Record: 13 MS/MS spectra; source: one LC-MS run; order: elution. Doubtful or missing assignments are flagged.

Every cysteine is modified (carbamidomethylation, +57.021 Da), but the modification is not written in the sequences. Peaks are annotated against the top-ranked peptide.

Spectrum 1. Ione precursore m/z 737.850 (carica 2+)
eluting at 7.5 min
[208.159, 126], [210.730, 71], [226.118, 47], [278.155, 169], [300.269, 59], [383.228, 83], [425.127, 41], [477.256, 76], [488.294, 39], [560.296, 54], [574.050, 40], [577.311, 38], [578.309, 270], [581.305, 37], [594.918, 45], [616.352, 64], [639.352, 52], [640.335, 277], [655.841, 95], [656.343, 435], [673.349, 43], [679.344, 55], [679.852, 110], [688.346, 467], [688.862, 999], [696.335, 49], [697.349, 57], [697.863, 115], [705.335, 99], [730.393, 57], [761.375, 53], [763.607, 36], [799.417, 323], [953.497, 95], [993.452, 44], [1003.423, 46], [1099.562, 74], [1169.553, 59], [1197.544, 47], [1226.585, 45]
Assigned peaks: 208.159 is y2 +GK(+4.03), 578.309 is y6, 1197.544 is y11, 278.155 is b2 +R(+6.02)D, 488.294 is b4 +PL, 616.352 is b5 +Q, 730.393 is b6 +N, 560.296 is y6-H2O, 761.375 is y8-H3PO4, 1099.562 is y11-H3PO4, 799.417 is b7-H3PO4, 953.497 is b9-H3PO4, 1169.553 is b11-H3PO4, 1226.585 is b12-H3PO4, 688.862 is p-H3PO4²⁺
Candidates:
#1 R(+6.02)DPLQNS(+79.97)PGSEGK(+4.03)	confident, 99%
Calculated mass: 1473.6858 Da
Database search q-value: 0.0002
From protein: Protein Jade-1 (JADE1, Q6IE81)

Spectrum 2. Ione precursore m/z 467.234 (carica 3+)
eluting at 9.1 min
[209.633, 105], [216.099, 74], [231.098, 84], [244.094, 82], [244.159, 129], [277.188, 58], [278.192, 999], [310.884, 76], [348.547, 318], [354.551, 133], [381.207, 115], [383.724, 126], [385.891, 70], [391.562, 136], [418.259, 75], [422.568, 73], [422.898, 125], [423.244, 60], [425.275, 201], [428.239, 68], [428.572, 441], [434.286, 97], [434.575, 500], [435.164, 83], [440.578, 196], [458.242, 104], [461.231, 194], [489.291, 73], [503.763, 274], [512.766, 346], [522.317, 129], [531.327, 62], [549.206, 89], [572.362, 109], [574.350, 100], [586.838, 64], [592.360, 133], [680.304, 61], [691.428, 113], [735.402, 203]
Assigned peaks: nothing assigned
Candidates: no confident match

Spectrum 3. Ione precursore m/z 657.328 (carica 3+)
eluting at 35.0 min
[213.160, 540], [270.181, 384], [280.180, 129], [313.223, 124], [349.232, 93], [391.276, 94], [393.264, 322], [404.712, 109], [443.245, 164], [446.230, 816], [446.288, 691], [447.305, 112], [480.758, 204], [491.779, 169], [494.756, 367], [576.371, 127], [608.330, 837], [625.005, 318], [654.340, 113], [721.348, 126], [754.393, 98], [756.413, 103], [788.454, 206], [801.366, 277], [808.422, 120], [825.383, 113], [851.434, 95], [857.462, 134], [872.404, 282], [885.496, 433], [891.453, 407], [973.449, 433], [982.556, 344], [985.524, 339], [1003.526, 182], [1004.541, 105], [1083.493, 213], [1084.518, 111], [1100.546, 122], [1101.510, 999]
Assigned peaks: nothing assigned
Candidates: no confident match

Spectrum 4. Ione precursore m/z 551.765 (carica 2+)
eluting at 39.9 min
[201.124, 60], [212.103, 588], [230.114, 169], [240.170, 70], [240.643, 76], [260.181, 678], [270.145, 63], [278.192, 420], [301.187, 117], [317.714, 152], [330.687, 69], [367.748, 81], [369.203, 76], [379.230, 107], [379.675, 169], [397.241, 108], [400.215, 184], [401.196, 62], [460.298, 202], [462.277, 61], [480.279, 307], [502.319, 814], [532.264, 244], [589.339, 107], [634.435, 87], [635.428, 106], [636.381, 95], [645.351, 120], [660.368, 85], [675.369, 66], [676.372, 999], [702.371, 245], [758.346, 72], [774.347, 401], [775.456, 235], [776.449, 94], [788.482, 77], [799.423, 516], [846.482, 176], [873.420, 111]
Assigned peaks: 278.192 is y2 +PR(+6.02), 774.347 is y6, 873.420 is y7 +V, 230.114 is b3 +ASA, 260.181 is y2-H2O, 460.298 is y4-H3PO4, 589.339 is y5-H3PO4, 676.372 is y6-H3PO4, 846.482 is y8-H3PO4, 212.103 is b3-H2O
Candidates:
#1 ASAVSELS(+79.97)PR(+6.02)	confident, 99%
Calculated mass: 1101.5163 Da
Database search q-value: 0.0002
From protein: Thyroid hormone receptor-associated protein 3 (THRAP3, Q9Y2W1)

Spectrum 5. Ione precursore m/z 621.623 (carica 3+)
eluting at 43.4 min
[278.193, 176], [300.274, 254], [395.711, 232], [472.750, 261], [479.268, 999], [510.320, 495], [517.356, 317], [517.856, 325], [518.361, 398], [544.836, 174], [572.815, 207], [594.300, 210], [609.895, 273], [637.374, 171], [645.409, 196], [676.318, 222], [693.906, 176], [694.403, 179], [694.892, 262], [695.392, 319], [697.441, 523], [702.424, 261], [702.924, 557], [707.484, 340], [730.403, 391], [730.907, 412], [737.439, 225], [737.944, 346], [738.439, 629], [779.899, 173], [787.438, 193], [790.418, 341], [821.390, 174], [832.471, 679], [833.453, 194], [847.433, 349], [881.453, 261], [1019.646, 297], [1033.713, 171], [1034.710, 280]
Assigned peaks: 479.268 is y4, 594.300 is y5 +D, 790.418 is y7 +PV, 395.711 is y7²⁺, 847.433 is y8 +G, 472.750 is y9²⁺ +P, 779.899 is y16²⁺, 821.390 is b9-H3PO4
Candidates:
#1 S(+79.97)HSQASLAGPGPVDPSNR(+6.02)	tentative, 60%
#2 SHSQAS(+79.97)LAGPGPVDPSNR(+6.02)	doubtful, 15%
#3 SHS(+79.97)QASLAGPGPVDPSNR(+6.02)	doubtful, 10%
#4 something unlisted	doubtful, 15%
These differ only in where the modification sits.
From protein: Cingulin (CGN, Q9P2M7)

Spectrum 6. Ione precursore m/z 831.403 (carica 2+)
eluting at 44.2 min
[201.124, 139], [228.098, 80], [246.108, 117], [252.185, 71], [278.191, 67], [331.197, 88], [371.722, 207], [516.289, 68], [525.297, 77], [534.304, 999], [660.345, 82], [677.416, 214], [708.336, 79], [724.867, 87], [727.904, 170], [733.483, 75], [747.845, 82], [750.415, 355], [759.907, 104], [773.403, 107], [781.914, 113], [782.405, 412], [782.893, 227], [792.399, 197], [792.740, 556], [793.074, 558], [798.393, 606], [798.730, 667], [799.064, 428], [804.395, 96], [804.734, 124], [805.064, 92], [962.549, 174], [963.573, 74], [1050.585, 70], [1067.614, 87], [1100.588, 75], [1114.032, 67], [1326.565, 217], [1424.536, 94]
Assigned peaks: 252.185 is y2 +TK(+4.03), 677.416 is y6, 962.549 is y9 +PST, 246.108 is b3 +TSG, 516.289 is y10-H3PO4²⁺, 228.098 is b3-H2O, 782.405 is p-H3PO4²⁺
Candidates:
#1 TSGLSSS(+79.97)PSTPTQVTK(+4.03)	doubtful, 30%
#2 TSGLS(+79.97)SSPSTPTQVTK(+4.03)	doubtful, 20%
#3 something unlisted	tentative, 50%
These differ only in where the modification sits.

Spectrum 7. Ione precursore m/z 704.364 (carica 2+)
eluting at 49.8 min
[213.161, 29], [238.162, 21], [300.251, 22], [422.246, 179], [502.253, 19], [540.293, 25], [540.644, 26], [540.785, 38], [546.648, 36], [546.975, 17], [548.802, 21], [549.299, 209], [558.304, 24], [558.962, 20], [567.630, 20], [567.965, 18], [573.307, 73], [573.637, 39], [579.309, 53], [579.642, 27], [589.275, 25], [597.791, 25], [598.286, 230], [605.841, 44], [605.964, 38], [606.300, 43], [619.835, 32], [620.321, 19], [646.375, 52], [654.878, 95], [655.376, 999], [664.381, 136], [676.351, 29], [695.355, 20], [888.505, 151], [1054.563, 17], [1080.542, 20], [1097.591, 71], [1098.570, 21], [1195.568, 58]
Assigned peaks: 238.162 is y2 +GR(+6.02), 422.246 is y4 +PS, 1195.568 is y10, 598.286 is y10²⁺, 213.161 is b2 +VL, 620.321 is y6-H3PO4, 1097.591 is y10-H3PO4, 549.299 is y10-H3PO4²⁺, 589.275 is y10-H2O²⁺, 605.841 is y11-H3PO4²⁺, 888.505 is b8-H3PO4, 655.376 is p-H3PO4²⁺, 695.355 is p-H2O²⁺
Candidates:
#1 VLPAFR(+6.02)ES(+79.97)PSGR(+6.02)	leaning, 80%
#2 something unlisted	doubtful, 20%

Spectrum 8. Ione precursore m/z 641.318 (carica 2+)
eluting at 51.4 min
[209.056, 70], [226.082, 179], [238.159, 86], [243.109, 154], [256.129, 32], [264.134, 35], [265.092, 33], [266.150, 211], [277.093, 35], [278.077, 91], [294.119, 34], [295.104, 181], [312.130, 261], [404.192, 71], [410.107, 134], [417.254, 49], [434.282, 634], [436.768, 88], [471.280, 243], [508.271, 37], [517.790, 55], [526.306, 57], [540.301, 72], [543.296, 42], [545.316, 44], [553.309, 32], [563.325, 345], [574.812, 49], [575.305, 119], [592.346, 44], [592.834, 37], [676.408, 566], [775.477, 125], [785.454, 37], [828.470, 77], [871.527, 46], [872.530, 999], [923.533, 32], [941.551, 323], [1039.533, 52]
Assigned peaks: 238.159 is y2 +GR(+6.02), 434.282 is y4 +PV, 563.325 is y5 +E, 676.408 is y6 +L, 775.477 is y7 +V, 872.530 is y8 +P, 436.768 is y8²⁺, 1039.533 is y9 +S(+79.97), 243.109 is b2 +NQ, 410.107 is b3 +S(+79.97), 417.254 is y4-NH3, 545.316 is y5-H2O, 941.551 is y9-H3PO4, 471.280 is y9-H3PO4²⁺, 226.082 is b2-NH3, 312.130 is b3-H3PO4
Candidates:
#1 NQS(+79.97)PVLEPVGR(+6.02)	confident, 99%
Calculated mass: 1280.6221 Da
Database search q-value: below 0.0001
From protein: Ribosomal protein S6 kinase alpha-3 (RPS6KA3, P51812)

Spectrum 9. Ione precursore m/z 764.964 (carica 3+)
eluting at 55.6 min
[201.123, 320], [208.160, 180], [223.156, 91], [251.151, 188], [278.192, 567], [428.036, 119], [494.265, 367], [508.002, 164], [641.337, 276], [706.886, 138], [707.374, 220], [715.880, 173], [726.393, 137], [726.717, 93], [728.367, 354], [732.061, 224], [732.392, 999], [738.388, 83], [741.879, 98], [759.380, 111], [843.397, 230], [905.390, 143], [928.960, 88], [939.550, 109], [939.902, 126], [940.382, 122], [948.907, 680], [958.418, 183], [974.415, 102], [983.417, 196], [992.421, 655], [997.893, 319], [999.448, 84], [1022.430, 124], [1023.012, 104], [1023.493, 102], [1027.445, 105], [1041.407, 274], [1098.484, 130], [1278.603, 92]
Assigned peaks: 278.192 is y2 +PR(+6.02), 494.265 is y4 +SE, 641.337 is y5 +F, 728.367 is y6 +S, 843.397 is y7 +D, 958.418 is y8 +D, 201.123 is b2 +LS, 1027.445 is y9-H3PO4, 1098.484 is y10-H3PO4, 997.893 is y17-H3PO4²⁺, 1041.407 is y18-H3PO4²⁺, 999.448 is b9-H3PO4
Candidates:
#1 LSSS(+79.97)DR(+6.02)YSDAS(+79.97)DDSFSEPR(+6.02)	tentative, 40%
#2 LSS(+79.97)SDR(+6.02)YSDAS(+79.97)DDSFSEPR(+6.02)	doubtful, 35%
#3 LSSSDR(+6.02)YS(+79.97)DAS(+79.97)DDSFSEPR(+6.02)	doubtful, 20%
These differ only in where the modification sits.
From protein: CTP synthase 2 (CTPS2, Q9NRF8)

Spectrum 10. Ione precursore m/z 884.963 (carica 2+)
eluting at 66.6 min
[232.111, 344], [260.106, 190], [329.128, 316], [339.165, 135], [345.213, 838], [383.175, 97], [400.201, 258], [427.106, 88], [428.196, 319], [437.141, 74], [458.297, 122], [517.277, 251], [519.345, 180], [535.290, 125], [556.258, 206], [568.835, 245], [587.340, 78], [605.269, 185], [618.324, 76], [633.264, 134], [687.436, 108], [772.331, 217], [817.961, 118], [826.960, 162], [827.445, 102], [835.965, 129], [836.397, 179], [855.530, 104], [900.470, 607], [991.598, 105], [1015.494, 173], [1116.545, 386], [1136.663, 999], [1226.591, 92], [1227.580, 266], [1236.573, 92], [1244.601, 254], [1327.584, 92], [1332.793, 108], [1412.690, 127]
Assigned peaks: 519.345 is y5, 687.436 is y7 +PA, 855.530 is y9 +PA, 1136.663 is y12 +PPS, 568.835 is y12²⁺, 1332.793 is y14 +PV, 437.141 is b4, 633.264 is b6 +PV, 339.165 is b4-H3PO4, 535.290 is b6-H3PO4, 605.269 is a6
Candidates:
#1 APST(+79.97)PVPPSPAPAPGLTK(+4.03)	tentative, 50%
#2 APS(+79.97)TPVPPSPAPAPGLTK(+4.03)	doubtful, 35%
#3 something unlisted	doubtful, 15%
These differ only in where the modification sits.
From protein: Microspherule protein 1 (MCRS1, Q96EZ8)

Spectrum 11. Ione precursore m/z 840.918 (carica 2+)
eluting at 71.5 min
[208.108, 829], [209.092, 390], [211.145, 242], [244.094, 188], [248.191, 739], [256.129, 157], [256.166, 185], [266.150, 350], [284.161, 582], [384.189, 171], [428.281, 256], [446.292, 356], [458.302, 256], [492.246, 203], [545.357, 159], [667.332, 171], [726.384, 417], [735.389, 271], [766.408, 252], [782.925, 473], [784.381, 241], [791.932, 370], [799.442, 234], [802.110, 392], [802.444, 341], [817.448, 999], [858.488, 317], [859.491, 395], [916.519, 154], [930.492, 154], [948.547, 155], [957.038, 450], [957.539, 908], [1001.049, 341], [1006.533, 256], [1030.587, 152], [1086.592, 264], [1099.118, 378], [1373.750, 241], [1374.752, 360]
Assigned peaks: 458.302 is y4, 817.448 is y7 +PFD, 916.519 is y8 +V, 784.381 is y14²⁺, 211.145 is b2 +IP, 799.442 is y7-H2O, 1086.592 is y10-H3PO4, 735.389 is y14-H3PO4²⁺, 766.408 is b8-H3PO4, 791.932 is p-H3PO4²⁺, 256.129 is PAS internal, 384.189 is PASQ internal
Candidates:
#1 IPASQTS(+79.97)VPFDHLGK(+4.03)	tentative, 60%
#2 IPASQT(+79.97)SVPFDHLGK(+4.03)	doubtful, 25%
#3 something unlisted	doubtful, 15%
These differ only in where the modification sits.
From protein: Casein kinase I isoform epsilon (CSNK1E, P49674)

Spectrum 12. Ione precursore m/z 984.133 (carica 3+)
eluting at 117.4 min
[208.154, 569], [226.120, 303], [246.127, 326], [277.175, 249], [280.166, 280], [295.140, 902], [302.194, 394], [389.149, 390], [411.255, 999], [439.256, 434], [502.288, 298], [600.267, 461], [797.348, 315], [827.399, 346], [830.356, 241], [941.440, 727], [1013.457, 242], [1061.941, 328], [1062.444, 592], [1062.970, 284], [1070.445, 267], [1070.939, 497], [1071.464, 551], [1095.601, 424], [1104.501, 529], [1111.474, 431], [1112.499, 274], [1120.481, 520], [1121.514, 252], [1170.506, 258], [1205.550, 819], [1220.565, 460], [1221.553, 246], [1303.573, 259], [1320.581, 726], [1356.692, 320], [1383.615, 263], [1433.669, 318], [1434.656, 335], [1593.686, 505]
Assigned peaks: 411.255 is y3 +PYK(+4.03), 1220.565 is b11, 1383.615 is b12 +Y, 1095.601 is y11-H3PO4, 1356.692 is y13-H3PO4, 797.348 is b14-NH3²⁺
Candidates:
#1 DLPHSVIDNDNYLNFSSLS(+79.97)SGALPYK(+4.03)	doubtful, 25%
#2 DLPHSVIDNDNYLNFSS(+79.97)LSSGALPYK(+4.03)	doubtful, 15%
#3 DLPHSVIDNDNYLNFSSLSS(+79.97)GALPYK(+4.03)	doubtful, 10%
#4 DLPHSVIDNDNYLNFS(+79.97)SLSSGALPYK(+4.03)	doubtful, 5%
#5 something unlisted	tentative, 45%
These differ only in where the modification sits.

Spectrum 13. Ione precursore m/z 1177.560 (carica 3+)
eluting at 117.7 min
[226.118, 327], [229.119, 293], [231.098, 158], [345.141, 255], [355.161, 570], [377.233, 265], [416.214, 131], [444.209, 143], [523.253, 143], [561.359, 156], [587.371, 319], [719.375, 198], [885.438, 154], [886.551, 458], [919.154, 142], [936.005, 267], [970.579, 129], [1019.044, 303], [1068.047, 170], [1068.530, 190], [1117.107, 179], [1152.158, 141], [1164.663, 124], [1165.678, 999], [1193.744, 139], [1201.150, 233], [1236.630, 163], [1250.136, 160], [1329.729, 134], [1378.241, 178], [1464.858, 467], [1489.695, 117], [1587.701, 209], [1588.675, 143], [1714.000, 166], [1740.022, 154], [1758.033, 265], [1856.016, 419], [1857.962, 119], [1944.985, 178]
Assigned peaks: 561.359 is y5, 1587.701 is y14, 231.098 is b2 +TE, 345.141 is b3 +N, 444.209 is b4 +V, 1250.136 is y23-H3PO4²⁺, 416.214 is a4
Candidates:
#1 TENVFVDEPLIHATTYIPLM(+15.99)DNADSS(+79.97)PVVDK(+4.03)	tentative, 45%
#2 TENVFVDEPLIHATTYIPLM(+15.99)DNADS(+79.97)SPVVDK(+4.03)	doubtful, 15%
#3 something unlisted	tentative, 40%
These differ only in where the modification sits.

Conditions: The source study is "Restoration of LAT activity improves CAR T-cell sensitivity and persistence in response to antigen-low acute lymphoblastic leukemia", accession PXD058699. The sample comes from Homo sapiens. Sample conditions: strain: Jurkat (CD22BBz CAR clone) co-incubated with NALM6; material: cells; time: 15 min co-incubation; extract: phosphopeptides (TiO2 and Fe-NTA enrichment); fraction: high pH fraction 5. Cleaved with trypsin. Instrument: Q Exactive HF-X; fragmentation: HCD.